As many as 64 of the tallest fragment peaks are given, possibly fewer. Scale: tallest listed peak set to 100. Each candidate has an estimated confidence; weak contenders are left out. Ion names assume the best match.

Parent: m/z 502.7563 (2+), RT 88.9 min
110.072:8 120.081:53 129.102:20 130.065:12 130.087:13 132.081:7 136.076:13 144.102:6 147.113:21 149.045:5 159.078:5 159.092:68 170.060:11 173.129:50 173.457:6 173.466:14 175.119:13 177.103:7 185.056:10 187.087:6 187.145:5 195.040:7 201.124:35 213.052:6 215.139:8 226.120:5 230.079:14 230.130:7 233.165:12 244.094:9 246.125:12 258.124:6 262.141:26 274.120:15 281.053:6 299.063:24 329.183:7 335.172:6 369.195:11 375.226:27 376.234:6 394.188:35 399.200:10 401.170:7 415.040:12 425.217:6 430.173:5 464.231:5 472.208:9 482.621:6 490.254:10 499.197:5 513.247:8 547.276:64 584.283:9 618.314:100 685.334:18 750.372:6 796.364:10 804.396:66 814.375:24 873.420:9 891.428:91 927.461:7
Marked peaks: y1 147.113; y2 262.141; y3 375.226; y4 490.254; y5 547.276; y6 618.314; y7 804.396; y8 891.428; b2 201.124; y1-18 129.102; y1-17 130.087; y7-17^2 394.188; y8-18 873.420; b3-18 369.195; a2 173.129; internal-WA-28 230.130; internal-AGD 244.094; internal-SW-28 246.125; internal-WA 258.124; internal-SW 274.120; internal-GDLD 401.170; internal-WAGD 430.173; Imm-W 159.092
Sequence: ISWAGDLDK (firm, 99%)
Modifications: none
Chemical formula: C45H69N11O15
Error: +0.6 ppm
Matched intensity: 63%
Bond coverage: 8 of 8
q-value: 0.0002
Source protein: Myelin protein zero-like protein 1 (MPZL1, O95297)
Position in protein: 107-115
Organism: Homo sapiens
Measured neutral mass: 1003.498 Da
Order taken from the database: none

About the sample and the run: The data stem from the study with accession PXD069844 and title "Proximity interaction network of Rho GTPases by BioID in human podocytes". The origin of the sample is Homo sapiens. The sample: material: immortalized podocytes, streptavidin pulldown; treatment: BioID bait Rac1; genotype: wild type. Protease for the digest: trypsin. The instrument was Orbitrap Fusion.